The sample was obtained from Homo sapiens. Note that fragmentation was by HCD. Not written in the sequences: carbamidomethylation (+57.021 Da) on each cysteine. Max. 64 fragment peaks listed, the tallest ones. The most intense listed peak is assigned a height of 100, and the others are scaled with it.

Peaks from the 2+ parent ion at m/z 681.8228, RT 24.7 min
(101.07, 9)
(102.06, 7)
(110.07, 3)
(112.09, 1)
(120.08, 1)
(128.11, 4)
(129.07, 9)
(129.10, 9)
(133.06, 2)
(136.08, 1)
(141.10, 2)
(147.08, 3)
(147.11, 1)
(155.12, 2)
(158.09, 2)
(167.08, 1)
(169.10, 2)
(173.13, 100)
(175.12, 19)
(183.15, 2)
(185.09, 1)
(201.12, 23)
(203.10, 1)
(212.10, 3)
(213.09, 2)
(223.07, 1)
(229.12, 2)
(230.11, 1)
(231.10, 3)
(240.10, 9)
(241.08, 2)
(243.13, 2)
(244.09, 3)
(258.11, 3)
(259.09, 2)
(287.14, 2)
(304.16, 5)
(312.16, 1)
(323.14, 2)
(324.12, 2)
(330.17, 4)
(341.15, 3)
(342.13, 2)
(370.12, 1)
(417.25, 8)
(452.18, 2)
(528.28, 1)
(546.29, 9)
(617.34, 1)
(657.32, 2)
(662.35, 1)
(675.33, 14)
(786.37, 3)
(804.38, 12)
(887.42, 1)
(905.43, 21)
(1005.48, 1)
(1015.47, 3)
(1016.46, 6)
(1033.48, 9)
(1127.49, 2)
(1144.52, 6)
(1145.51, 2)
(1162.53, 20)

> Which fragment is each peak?
175.12 is y1, 304.16 is y2, 417.25 is y3, 546.29 is y4, 675.33 is y5, 804.38 is y6, 905.43 is y7, 1033.48 is y8, 1162.53 is y9, 201.12 is b2, 330.17 is b3, 158.09 is y1-NH3, 287.14 is y2-NH3, 528.28 is y4-H2O, 657.32 is y5-H2O, 786.37 is y6-H2O, 887.42 is y7-H2O, 1015.47 is y8-H2O, 1016.46 is y8-NH3, 1144.52 is y9-H2O, 1145.51 is y9-NH3, 312.16 is b3-H2O, 173.13 is a2, 203.10 is int(TE-CO), 212.10 is int(QT-H2O), 213.09 is int(TE-H2O), 229.12 is int(VE), 230.11 is int(QT), 231.10 is int(TE), 240.10 is int(EQ-H2O), 241.08 is int(EE-H2O), 243.13 is int(EL), 258.11 is int(EQ), 259.09 is int(EE), 101.07 is immonium Q, 102.06 is immonium E, 112.09 is immonium R-NH3

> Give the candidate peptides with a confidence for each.
TVEQTEEELER
Assignment confidence: 99%

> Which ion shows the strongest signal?
m/z 173.13 is due to a2, that is, the first 2 residues (TV), charge 1+, minus CO.

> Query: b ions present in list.
b2 and b3.